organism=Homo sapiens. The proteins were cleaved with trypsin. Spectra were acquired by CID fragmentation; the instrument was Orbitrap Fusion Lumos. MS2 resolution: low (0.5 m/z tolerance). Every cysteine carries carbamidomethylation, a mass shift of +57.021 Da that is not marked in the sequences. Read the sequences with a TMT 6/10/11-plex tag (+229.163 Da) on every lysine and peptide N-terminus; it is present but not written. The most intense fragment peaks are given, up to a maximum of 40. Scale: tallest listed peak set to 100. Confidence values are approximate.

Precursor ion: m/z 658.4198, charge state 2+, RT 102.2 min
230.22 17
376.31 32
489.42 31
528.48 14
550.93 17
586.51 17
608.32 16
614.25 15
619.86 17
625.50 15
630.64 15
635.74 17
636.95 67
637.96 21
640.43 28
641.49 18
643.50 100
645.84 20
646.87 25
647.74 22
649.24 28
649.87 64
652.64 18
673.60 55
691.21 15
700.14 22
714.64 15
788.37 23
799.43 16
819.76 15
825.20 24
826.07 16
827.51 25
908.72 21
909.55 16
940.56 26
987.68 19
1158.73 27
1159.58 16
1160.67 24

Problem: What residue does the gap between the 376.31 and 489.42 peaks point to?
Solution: That is a gap of 113.11, so it matches leucine or isoleucine (L/I) (residue mass 113.08).

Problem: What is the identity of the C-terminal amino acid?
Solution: Lysine, i.e. K.

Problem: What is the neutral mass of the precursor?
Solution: 1314.825 Da, found by subtracting 1.00728 from the m/z and multiplying the difference by 2.

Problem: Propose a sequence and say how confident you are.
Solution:
1. ANLDAIIK (98%)

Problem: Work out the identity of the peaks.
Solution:
643.50,b4
649.87,precursor-H2O^2+
673.60,y4
376.31,y1
489.42,y2
940.56,b7
827.51,b6
528.48,b3

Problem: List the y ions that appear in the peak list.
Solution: y1, y2 and y4.

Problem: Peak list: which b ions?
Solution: b3, b4, b6 and b7.